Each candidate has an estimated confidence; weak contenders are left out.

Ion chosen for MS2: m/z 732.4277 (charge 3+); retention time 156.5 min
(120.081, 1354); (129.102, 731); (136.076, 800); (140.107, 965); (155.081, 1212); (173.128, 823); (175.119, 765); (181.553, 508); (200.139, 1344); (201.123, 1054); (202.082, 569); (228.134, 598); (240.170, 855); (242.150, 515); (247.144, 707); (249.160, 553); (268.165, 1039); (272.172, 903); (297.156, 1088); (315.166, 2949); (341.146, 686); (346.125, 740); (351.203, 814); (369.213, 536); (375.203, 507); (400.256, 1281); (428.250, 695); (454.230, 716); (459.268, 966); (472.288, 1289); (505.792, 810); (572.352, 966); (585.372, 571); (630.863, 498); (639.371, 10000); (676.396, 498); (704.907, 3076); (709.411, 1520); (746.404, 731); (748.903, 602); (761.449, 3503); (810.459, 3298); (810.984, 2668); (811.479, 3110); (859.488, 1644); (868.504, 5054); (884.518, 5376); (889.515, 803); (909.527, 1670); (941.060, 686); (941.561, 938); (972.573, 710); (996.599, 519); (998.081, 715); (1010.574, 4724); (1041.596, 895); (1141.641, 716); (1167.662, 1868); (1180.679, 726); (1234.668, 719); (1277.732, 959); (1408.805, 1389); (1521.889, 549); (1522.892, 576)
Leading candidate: LSNIFVIGK(prop)GNKPWISLPR - 0.90
Modifications: propionylation on K9; Chemical formula: C104H167N27O25; Calculated monoisotopic mass: 2194.2626 Da; Error: -0.6 ppm; Share of listed intensity explained: 52%; Bonds covered: 15 of 18; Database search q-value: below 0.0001; Protein match: Small ribosomal subunit protein eS4, X isoform (RPS4X, P62701); Residues: 222-240; Organism: Homo sapiens; Order taken from the database: G10-N11, P13-W14, S16-L17
Ions assigned: 120.081 = imm. F; 173.128 = a2; 175.119 = y1; 201.123 = b2; 202.082 = int(SN); 228.134 = y4-NH3++; 242.150 = int(GK(prop)); 247.144 = int(FV); 272.172 = y2; 297.156 = b3-H2O; 315.166 = b3; 375.203 = int(NIF); 400.256 = a4; 428.250 = b4; 472.288 = y4; 585.372 = y5; 676.396 = y11++; 704.907 = y12++; 761.449 = y13++; 810.984 = y14++; 811.479 = y14++ M+1; 868.504 = y7; 884.518 = y15++; 941.060 = y16++; 941.561 = y16++ M+1; 996.599 = y8; 998.081 = y17++; 1041.596 = y18++; 1167.662 = y10; 1408.805 = y12; 1521.889 = y13; 1522.892 = y13 M+1

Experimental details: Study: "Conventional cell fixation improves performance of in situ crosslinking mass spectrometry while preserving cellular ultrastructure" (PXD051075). The study covers Escherichia coli and Homo sapiens. Recorded for this sample: strain: A549; material: cells; treatment: no fixation; dose: 1 mM labeling reagent; time: 30 min labeling; medium: Ham's F-12K with 10% FBS. Protein digestion was performed with trypsin. Precursors were fragmented using HCD; instrument: Orbitrap Eclipse.